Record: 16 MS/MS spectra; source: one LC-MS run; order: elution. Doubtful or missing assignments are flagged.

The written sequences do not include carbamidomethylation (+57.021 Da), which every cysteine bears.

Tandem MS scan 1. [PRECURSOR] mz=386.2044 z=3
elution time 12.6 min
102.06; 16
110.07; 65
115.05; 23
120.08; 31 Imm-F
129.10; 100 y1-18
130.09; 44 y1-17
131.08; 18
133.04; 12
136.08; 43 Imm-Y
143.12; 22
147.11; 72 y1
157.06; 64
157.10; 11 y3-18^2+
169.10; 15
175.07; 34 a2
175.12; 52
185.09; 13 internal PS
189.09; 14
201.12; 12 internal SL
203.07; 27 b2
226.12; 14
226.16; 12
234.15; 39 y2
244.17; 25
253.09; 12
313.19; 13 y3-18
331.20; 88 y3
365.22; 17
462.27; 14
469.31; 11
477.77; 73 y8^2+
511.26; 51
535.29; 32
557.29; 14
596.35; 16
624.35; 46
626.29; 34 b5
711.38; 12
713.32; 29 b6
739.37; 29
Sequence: DSFIYSLPSK 65%

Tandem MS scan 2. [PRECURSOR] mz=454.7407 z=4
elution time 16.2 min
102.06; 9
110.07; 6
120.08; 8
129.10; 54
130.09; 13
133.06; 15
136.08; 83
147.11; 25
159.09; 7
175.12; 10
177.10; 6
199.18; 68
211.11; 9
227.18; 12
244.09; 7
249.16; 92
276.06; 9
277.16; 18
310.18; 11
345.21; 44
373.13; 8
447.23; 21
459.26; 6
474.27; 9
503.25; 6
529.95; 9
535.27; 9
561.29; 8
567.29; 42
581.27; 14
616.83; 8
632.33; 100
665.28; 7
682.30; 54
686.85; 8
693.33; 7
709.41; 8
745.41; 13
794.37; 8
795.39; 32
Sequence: unknown

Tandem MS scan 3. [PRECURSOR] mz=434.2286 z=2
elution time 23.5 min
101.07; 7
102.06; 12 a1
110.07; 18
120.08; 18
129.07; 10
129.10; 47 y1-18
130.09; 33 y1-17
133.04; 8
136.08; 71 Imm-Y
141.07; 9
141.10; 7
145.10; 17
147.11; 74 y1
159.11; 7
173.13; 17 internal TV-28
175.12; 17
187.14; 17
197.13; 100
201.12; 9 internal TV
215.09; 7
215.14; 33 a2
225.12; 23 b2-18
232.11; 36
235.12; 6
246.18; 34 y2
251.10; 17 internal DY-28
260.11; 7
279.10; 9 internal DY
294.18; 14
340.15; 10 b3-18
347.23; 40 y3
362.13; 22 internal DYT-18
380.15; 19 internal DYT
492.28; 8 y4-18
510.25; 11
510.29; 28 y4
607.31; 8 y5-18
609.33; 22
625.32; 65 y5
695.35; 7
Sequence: ELDYTVK 95%

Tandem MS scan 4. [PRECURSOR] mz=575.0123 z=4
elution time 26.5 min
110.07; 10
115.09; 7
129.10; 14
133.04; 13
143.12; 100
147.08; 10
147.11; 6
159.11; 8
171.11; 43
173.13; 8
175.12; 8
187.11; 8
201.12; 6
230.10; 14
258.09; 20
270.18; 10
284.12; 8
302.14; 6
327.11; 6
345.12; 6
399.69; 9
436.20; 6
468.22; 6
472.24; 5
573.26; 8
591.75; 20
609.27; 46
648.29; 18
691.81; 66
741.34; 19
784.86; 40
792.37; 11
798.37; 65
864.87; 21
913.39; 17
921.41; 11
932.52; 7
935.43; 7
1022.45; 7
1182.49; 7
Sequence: unknown

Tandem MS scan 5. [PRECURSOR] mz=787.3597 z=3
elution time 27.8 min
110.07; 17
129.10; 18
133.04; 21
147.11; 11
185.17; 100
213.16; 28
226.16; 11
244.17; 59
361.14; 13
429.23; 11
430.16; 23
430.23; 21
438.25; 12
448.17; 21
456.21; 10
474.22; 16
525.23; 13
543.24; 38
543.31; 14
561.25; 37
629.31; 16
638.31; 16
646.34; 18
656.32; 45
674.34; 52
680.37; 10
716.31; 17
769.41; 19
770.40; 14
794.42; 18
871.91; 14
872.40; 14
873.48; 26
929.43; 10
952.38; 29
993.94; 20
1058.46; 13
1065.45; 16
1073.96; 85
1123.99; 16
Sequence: none found

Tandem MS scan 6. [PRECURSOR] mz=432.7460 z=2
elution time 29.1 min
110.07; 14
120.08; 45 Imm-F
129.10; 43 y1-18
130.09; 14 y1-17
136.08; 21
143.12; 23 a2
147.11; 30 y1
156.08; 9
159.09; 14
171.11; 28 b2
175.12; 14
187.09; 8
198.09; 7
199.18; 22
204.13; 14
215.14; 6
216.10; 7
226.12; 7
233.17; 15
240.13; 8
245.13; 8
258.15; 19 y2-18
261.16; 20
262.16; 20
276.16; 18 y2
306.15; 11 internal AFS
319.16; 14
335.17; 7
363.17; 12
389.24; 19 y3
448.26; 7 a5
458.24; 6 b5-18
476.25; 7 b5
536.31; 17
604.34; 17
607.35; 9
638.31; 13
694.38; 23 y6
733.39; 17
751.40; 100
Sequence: VAAFSLEK 60%

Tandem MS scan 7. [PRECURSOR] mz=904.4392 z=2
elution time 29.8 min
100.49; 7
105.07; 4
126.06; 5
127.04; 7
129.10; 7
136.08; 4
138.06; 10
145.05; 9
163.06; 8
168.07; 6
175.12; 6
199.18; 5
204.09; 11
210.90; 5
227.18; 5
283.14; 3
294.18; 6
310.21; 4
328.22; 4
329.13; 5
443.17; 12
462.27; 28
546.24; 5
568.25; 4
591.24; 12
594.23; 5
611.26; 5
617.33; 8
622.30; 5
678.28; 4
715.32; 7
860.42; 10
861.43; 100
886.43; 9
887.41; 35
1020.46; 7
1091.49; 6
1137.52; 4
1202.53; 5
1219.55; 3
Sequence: no peptide assigned

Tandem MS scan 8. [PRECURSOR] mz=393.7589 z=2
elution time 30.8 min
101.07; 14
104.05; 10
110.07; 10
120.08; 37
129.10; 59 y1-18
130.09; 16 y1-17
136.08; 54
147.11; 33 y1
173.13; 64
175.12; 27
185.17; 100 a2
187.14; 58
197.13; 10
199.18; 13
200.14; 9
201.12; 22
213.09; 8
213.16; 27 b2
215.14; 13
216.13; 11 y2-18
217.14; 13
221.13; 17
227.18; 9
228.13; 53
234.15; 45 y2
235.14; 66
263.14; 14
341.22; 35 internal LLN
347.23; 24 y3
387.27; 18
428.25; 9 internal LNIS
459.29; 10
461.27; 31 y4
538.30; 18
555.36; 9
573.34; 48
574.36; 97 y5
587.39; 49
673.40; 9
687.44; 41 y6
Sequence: VLLNISK 95%

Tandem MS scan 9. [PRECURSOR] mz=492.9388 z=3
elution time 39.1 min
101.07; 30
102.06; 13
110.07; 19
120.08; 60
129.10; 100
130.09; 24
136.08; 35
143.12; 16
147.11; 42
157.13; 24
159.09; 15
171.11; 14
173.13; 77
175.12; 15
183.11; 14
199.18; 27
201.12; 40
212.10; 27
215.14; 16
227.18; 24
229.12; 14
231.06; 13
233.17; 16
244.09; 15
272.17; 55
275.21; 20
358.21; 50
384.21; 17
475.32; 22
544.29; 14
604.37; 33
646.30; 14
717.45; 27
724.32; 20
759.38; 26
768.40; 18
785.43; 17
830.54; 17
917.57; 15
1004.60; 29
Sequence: no reliable match

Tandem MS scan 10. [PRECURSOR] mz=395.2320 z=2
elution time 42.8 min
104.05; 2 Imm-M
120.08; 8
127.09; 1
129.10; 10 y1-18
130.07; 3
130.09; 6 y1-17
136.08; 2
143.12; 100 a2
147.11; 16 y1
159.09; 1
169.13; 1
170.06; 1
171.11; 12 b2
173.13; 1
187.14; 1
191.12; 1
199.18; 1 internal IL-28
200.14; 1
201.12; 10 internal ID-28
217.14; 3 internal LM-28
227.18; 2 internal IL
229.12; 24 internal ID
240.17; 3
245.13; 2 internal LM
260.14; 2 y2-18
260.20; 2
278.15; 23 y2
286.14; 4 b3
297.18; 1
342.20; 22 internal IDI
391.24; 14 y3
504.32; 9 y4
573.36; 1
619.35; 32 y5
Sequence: GIDILMK 85%

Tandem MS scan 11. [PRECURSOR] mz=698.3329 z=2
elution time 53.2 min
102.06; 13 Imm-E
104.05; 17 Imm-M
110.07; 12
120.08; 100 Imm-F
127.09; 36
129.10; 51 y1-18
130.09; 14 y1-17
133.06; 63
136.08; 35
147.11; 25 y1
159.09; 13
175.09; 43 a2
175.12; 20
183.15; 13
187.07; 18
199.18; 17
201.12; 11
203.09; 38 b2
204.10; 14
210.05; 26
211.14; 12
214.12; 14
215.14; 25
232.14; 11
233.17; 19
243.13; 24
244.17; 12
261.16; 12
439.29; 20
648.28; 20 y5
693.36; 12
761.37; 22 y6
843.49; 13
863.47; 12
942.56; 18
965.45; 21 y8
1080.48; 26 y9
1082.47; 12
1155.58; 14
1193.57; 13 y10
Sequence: AMLDGFIEENEK 85%

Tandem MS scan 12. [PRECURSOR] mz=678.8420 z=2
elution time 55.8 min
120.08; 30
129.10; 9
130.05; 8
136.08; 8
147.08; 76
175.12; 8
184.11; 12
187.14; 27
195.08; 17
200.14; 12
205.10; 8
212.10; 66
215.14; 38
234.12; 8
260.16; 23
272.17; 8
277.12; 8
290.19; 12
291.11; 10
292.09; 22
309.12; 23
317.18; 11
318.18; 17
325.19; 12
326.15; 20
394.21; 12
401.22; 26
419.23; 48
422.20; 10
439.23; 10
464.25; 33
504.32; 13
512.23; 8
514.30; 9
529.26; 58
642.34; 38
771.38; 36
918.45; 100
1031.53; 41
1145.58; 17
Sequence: none found

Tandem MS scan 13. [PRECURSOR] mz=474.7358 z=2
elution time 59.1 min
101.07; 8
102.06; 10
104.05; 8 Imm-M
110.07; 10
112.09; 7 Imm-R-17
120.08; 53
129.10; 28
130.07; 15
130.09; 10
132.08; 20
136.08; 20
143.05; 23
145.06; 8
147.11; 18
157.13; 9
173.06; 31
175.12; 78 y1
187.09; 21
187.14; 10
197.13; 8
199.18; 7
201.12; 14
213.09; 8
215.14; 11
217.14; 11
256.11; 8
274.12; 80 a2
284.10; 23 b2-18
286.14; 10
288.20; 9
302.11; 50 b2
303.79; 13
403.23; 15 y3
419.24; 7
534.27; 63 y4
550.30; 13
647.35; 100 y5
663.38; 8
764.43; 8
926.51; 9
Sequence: DWLMIDR 75%

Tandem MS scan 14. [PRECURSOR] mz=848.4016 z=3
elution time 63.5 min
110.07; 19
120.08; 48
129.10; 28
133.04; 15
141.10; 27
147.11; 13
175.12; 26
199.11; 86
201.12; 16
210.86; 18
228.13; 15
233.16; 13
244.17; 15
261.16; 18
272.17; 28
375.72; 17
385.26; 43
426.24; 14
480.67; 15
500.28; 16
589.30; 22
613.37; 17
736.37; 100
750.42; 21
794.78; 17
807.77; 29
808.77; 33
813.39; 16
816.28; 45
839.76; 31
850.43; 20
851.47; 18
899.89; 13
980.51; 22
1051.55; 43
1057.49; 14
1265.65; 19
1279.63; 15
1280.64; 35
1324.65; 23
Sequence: no peptide assigned

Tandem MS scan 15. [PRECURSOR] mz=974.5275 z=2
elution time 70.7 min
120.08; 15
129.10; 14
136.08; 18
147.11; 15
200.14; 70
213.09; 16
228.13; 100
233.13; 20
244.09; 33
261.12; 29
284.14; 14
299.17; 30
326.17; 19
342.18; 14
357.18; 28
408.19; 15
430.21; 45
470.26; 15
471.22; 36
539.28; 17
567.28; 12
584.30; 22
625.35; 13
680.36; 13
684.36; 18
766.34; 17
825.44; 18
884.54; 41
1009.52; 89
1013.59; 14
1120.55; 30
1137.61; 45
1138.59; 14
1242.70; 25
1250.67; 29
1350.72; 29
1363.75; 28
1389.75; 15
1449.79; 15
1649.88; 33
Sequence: not identified

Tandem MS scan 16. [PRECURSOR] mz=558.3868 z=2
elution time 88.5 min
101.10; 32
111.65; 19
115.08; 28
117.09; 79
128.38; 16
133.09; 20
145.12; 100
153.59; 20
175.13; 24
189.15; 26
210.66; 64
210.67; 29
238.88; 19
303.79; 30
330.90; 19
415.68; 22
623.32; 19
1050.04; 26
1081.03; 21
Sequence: no peptide assigned

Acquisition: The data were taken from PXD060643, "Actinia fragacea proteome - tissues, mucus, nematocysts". The sample analysed here came from Actinia fragacea. The sample: extract: SDT buffer protein extract, trypsin digest. Digestion enzyme: trypsin. Note that the data were acquired on Q Exactive HF with HCD fragmentation.